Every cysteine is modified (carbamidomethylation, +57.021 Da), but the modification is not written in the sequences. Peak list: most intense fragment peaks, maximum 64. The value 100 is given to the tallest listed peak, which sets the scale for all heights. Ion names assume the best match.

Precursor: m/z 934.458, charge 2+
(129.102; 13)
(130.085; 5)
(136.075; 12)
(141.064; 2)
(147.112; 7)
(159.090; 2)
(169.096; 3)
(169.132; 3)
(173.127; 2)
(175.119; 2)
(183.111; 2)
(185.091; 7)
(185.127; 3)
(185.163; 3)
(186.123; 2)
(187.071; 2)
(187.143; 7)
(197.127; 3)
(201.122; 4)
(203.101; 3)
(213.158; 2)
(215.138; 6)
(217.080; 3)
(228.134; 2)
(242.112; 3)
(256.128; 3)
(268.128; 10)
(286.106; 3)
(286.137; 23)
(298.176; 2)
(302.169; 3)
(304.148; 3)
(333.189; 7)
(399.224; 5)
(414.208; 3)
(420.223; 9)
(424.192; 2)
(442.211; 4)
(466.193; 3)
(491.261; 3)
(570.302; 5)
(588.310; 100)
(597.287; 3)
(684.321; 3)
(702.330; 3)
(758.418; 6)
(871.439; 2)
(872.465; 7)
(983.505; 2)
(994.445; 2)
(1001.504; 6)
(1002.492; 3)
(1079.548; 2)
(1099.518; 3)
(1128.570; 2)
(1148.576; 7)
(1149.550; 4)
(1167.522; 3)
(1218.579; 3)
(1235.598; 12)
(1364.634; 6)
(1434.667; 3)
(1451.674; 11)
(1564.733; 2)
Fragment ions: 147.112 is y1 +K, 333.189 is y2 +W, 420.223 is y3 +S, 491.261 is y4 +A, 588.310 is y5 +P, 758.418 is y7 +GI, 872.465 is y8 +N, 1001.504 is y9 +E, 1148.576 is y10 +F, 1235.598 is y11 +S, 1364.634 is y12 +E, 1451.674 is y13 +S, 1564.733 is y14 +L, 203.101 is b2 +TT, 304.148 is b3 +T, 1167.522 is b11, 129.102 is y1-H2O, 130.085 is y1-NH3, 570.302 is y5-H2O, 983.505 is y9-H2O, 1218.579 is y11-NH3, 1434.667 is y13-NH3, 185.091 is b2-H2O, 286.137 is b3-H2O, 399.224 is b4-H2O, 702.330 is b7-H2O, 169.096 is int(PA), 173.127 is int(LS-CO), 183.111 is int(LS-H2O), 187.143 is int(TL-CO), 197.127 is int(TL-H2O), 201.122 is int(LS), 215.138 is int(TL), 217.080 is int(SE), 256.128 is int(PAS), 302.169 is int(TLS), 159.090 is immonium W
Proposed sequence: TTTLSESFENGIPASWK 0.99
Formula: C83H126N20O29
Calculated monoisotopic mass: 1866.9000 Da
Precursor neutral mass: 1866.901 Da
Cleavage: one end was not made by the enzyme
Order taken from the database: none

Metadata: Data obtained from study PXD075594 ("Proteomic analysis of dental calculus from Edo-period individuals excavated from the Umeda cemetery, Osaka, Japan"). Sample conditions: organism: Homo sapiens; material: dental calculus (archaeological). Protease used: trypsin. Acquisition: HCD on Q Exactive Plus.